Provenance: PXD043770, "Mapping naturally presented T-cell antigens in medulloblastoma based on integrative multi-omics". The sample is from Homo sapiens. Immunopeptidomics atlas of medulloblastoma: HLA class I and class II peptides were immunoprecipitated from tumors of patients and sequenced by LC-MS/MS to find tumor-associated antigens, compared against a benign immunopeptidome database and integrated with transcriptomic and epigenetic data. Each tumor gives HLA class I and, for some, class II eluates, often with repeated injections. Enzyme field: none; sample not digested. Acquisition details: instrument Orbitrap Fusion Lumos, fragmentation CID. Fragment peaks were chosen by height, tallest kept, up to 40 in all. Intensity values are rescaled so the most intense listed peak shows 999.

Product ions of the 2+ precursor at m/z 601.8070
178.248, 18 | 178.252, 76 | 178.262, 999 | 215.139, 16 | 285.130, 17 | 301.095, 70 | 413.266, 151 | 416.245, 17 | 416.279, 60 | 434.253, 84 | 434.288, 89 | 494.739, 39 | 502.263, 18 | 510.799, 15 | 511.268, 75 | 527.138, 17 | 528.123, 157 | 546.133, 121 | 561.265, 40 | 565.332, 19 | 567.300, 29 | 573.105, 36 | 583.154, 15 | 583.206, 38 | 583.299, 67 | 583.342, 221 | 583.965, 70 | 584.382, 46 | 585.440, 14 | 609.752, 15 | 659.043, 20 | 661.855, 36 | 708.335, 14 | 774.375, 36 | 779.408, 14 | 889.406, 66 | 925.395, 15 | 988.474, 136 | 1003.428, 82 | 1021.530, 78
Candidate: LTVDNVHLEY (99%)
Mods: none | Molecular formula: C54H83N13O18 | Matched intensity: 16% | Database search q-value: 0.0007 | Precursor neutral mass: 1201.599 Da | Order not fixed by the main ion series: L1-T2, N5-V6, L8-E9
Assignments: y8 = 988.474, b9 = 1021.530, b9^2+ = 511.268, y7 = 889.406, y4 = 561.265, y8^2+ = 494.739, y6 = 774.375, b9-H2O^2+ = 502.263, b2 = 215.139, b7 = 779.408